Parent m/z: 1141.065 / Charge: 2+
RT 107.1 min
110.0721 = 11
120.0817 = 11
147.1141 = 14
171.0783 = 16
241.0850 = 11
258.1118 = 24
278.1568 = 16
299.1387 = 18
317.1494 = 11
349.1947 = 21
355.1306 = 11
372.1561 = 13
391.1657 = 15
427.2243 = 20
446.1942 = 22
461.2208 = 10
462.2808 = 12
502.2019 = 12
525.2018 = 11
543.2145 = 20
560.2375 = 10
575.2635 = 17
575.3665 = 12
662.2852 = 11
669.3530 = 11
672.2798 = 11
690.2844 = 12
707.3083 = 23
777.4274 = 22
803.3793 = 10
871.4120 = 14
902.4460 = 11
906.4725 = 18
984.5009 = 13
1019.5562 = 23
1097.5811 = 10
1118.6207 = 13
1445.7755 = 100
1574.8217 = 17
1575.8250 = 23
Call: STQENFEPTEVIESDLLAMK
Match probability: 0.99
Runners-up: none
Mods: none
Molecular formula: C98H157N23O37S
Calculated monoisotopic mass: 2280.0831 Da
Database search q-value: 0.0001
Assignments:
147.1141  y1
278.1568  y2
349.1947  y3
462.2808  y4
575.3665  y5
777.4274  y7
906.4725  y8
1019.5562  y9
1118.6207  y10
1445.7755  y13
1574.8217  y14
317.1494  b3
446.1942  b4
560.2375  b5
707.3083  b6
171.0783  b2-H2O
299.1387  b3-H2O
543.2145  b5-NH3
690.2844  b6-NH3
258.1118  QE internal
372.1561  QEN internal
391.1657  ENF internal
427.2243  PTEV internal
669.3530  PTEVIE internal
120.0817  imm. F
1575.8250  y14 isotope

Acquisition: Digestion: trypsin. Fragmentation by HCD; spectra measured on Orbitrap Fusion.